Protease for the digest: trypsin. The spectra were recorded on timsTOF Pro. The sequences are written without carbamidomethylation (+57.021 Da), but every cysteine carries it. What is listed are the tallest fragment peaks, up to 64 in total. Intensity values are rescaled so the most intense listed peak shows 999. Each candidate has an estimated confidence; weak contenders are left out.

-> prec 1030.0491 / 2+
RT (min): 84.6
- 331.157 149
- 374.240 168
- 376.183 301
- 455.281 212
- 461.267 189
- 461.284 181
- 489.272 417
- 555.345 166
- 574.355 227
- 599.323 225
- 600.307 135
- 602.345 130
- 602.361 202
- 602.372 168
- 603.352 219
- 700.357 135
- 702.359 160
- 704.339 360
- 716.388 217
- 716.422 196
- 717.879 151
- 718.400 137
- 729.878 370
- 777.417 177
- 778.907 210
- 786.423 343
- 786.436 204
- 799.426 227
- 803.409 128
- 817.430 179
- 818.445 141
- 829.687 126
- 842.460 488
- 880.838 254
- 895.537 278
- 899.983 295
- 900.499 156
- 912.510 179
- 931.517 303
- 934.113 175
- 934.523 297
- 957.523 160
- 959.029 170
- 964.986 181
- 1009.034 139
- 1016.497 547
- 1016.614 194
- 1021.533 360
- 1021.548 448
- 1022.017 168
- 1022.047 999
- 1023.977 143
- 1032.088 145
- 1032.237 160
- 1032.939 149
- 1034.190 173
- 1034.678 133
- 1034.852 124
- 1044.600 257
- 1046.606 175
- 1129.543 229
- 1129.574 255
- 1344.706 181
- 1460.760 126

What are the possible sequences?
FLDILNTLISQTTHDLSK (high, 99%)

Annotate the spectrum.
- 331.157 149 internal-QTT
- 374.240 168 n/a
- 376.183 301 b3
- 455.281 212 internal-LDIL
- 461.267 189 n/a
- 461.284 181 n/a
- 489.272 417 b4
- 555.345 166 n/a
- 574.355 227 a5
- 599.323 225 y5
- 600.307 135 n/a
- 602.345 130 n/a
- 602.361 202 b5
- 602.372 168 n/a
- 603.352 219 n/a
- 700.357 135 y6
- 702.359 160 n/a
- 704.339 360 n/a
- 716.388 217 b6
- 716.422 196 n/a
- 717.879 151 n/a
- 718.400 137 n/a
- 729.878 370 n/a
- 777.417 177 y14-NH3(2+)
- 778.907 210 n/a
- 786.423 343 n/a
- 786.436 204 n/a
- 799.426 227 b14(2+)
- 803.409 128 n/a
- 817.430 179 b7
- 818.445 141 n/a
- 829.687 126 n/a
- 842.460 488 y15(2+)
- 880.838 254 n/a
- 895.537 278 n/a
- 899.983 295 y16(2+)
- 900.499 156 n/a
- 912.510 179 b8-H2O
- 931.517 303 n/a
- 934.113 175 n/a
- 934.523 297 n/a
- 957.523 160 n/a
- 959.029 170 n/a
- 964.986 181 n/a
- 1009.034 139 n/a
- 1016.497 547 y9
- 1016.614 194 n/a
- 1021.533 360 n/a
- 1021.548 448 prec-NH3(2+)
- 1022.017 168 n/a
- 1022.047 999 prec-NH3(2+) M+1
- 1023.977 143 n/a
- 1032.088 145 n/a
- 1032.237 160 n/a
- 1032.939 149 n/a
- 1034.190 173 n/a
- 1034.678 133 n/a
- 1034.852 124 n/a
- 1044.600 257 n/a
- 1046.606 175 n/a
- 1129.543 229 n/a
- 1129.574 255 y10
- 1344.706 181 n/a
- 1460.760 126 b13